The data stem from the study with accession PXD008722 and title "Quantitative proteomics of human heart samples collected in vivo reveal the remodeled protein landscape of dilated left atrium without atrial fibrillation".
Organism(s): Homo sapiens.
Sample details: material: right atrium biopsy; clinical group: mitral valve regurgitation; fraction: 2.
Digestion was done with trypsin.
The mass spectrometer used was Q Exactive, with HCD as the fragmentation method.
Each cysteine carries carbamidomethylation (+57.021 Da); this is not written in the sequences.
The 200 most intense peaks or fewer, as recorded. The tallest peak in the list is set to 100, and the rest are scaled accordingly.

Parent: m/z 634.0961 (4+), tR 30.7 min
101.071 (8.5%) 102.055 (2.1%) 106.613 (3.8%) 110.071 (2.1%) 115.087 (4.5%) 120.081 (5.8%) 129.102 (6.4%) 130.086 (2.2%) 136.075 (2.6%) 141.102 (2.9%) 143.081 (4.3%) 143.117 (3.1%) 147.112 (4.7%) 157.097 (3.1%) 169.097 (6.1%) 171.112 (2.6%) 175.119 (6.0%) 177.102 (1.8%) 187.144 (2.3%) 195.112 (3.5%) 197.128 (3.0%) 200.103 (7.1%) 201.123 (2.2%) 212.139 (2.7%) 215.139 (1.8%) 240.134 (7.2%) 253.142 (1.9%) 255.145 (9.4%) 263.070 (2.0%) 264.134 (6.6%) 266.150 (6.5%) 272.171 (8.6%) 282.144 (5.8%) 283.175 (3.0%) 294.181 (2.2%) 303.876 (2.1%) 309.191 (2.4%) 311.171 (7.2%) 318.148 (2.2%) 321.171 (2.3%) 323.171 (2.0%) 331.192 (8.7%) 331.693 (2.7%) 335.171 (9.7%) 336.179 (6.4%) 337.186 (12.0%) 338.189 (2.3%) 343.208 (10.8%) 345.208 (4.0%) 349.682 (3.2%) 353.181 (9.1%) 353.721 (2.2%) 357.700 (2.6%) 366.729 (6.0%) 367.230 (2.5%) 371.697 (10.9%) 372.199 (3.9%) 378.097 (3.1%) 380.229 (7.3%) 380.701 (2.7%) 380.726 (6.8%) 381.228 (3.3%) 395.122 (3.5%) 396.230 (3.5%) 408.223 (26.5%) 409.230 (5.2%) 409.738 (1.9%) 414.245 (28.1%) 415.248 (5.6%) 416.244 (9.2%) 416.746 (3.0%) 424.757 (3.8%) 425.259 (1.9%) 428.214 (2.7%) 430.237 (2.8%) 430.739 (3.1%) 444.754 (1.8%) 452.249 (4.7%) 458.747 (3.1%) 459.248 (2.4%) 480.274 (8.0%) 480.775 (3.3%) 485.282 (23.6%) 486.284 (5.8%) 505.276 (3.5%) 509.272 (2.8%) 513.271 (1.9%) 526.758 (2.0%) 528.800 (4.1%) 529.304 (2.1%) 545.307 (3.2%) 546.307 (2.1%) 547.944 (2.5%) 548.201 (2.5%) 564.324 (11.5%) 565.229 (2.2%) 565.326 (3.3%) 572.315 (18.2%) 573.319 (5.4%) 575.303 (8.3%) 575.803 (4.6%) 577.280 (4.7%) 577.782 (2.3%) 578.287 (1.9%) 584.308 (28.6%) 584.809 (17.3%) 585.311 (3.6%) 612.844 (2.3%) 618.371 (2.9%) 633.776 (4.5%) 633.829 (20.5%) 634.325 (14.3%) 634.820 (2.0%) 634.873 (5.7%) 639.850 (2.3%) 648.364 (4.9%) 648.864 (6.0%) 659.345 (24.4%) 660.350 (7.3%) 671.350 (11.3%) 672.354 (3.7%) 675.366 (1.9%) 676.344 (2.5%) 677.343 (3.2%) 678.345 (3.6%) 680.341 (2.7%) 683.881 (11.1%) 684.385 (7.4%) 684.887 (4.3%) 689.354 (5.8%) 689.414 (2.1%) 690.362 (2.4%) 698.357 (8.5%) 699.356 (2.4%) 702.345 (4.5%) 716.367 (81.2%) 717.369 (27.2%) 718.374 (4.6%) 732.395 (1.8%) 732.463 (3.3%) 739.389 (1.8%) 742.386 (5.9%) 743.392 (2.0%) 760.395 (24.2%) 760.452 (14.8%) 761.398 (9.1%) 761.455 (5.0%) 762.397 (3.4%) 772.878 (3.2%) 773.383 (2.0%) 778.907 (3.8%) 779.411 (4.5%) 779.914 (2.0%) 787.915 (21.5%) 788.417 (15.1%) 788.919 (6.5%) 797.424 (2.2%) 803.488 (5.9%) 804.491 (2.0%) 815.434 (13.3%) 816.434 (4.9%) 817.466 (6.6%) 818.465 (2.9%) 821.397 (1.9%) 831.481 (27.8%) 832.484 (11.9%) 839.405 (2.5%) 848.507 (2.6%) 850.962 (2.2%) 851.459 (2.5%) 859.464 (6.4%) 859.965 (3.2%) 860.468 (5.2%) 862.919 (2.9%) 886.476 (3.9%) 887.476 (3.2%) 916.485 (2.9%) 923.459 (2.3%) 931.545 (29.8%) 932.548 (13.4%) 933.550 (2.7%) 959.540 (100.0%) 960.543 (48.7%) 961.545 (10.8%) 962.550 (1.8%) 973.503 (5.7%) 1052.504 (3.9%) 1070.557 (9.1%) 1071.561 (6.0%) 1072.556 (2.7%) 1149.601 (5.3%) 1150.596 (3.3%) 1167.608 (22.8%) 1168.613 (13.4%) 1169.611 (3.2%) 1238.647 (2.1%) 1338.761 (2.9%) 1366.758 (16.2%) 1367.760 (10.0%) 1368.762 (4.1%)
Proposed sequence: AAPRPAPVAQPPAAAPPSAVGSSAAAPR
Estimated probability: 0.99
Lower-ranked matches: none close
Theoretical neutral mass: 2532.3561 Da | Mass error: -0.3 ppm | Explained intensity: 75% | Backbone bonds with an ion: 24 of 27 | Observed mass: 2532.355 Da | Stretches of unproven order: P5-A6, P12-A13
Fragment annotation:
- 959.54: b10
- 716.37: y8
- 960.54: b10 iso1
- 931.55: a10
- 584.31: y13++
- 414.25: y4
- 831.48: b9
- 717.37: y8 iso1
- 408.22: y9++
- 659.35: y7
- 485.28: y5
- 1167.61: y13
- 787.92: y18++
- 572.32: y6
- 584.81: y13++ iso1
- 1366.76: b15
- 788.42: y18++ iso1
- 760.45: b8
- 1168.61: y13 iso1
- 932.55: a10 iso1
- 815.43: y9
- 337.19: int PPAA
- 832.48: b9 iso1
- 564.32: b6
- 683.88: b15++
- 961.55: b10 iso2
- 343.21: y3
- 1367.76: b15 iso1
- 255.15: y2-NH3
- 416.24: b9++
- 353.18: int APPS
- 1070.56: y12
- 331.19: b7++
- 272.17: y2
- 101.07: imm Q
- 698.36: y8-H2O
- 575.30: y13-H2O++
- 480.27: b10++
- 684.39: b15++ iso1
- 660.35: y7 iso1
- 240.13: b3
- 311.17: int PAAA
- 200.10: int AQ
- 264.13: int PPS-H2O
- 266.15: int PAP
- 788.92: y18++ iso2
- 129.10: int VG-CO
- 169.10: int AP
- 175.12: y1
- 1071.56: y12 iso1
- 648.86: b14++ iso1
- 803.49: a9
- 282.14: int PPS
- 486.28: y5 iso1
- 973.50: y11
- 415.25: y4 iso1
- 573.32: y6 iso1
- 1149.60: y13-H2O
- 761.46: b8 iso1
- 816.43: y9 iso1
- 648.36: b14++
- 452.25: int PPSAV
- 718.37: y8 iso2
- 575.80: y13-H2O++ iso1
- 779.41: y18-H2O++ iso1
- 115.09: a2
- 143.08: b2
- 684.89: b15++ iso2
- 1368.76: b15 iso2
- 528.80: b11++
- 886.48: y10
- 778.91: y18-H2O++
- 585.31: y13++ iso2
- 396.23: b4
- 195.11: int PP
- 505.28: int PPAAAP
- 480.78: b10++ iso1
- 565.33: b6 iso1
- 1150.60: y13-H2O iso1
- 1169.61: y13 iso2
- 349.68: y8-H2O++
- 887.48: y10 iso1
- 143.12: int VA-CO
- 157.10: int VG
- 416.75: b9++ iso1
- 197.13: int PV
- 141.10: int AP-CO
- 1338.76: a15
- 618.37: int PRPAPV
- 509.27: int PPSAVG
- 331.69: b7++ iso1
- 933.55: a10 iso2
- 212.14: a3
- 1072.56: y12 iso2
- 171.11: int VA
- 851.46: b19-NH3++
- 699.36: y8-H2O iso1
- 639.85: b14-NH3++
- 338.19: int PPAA iso1
- 612.84: b13++
- 321.17: y7-H2O++
- 850.96: b19-H2O++
- 797.42: y9-H2O
- 1238.65: y14
- 529.30: b11++ iso1
- 779.91: y18-H2O++ iso2
- 804.49: a9 iso1
- 323.17: int QPP
- 675.37: b15-NH3++
- 962.55: b10 iso3
- 739.39: y17++